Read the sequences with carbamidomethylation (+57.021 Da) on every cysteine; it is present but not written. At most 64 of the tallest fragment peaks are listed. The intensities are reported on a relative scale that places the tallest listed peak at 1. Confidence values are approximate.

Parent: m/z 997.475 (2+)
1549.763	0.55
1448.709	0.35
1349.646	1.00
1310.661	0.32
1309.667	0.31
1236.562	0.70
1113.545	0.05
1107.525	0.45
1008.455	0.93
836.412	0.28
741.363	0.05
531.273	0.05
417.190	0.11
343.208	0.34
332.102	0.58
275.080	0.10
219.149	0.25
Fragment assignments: [(343.208, "y3 +PAR"), (531.273, "y5 +GM"), (836.412, "y8 +SAF"), (1008.455, "y10 +GD"), (1107.525, "y11 +V"), (1236.562, "y12 +E"), (1349.646, "y13 +L"), (1448.709, "y14 +V"), (1549.763, "y15 +T"), (275.080, "b2 +CN"), (332.102, "b3 +G"), (741.363, "b7-17")]
Suggested sequence: CNGLTVLEVGDSAFGMPAR (prob. 0.99)
Modified residues: only the fixed ones
Elemental formula: C84H136N24O28S2
Share of listed intensity explained: 84%
Backbone bonds with an ion: 11 of 18
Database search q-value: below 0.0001
Species: Pseudomonas putida
Observed mass: 1992.935 Da

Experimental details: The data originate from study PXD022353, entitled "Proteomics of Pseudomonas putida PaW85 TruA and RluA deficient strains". Sample origin: Pseudomonas putida KT2440. Conditions of this sample: strain: PaW85 (KT2440 isogenic); material: whole cells; genotype: wild type; medium: M9 glucose + casamino acids; time: mid-log phase. Cleavage enzyme: trypsin. These spectra were measured on LTQ Orbitrap XL.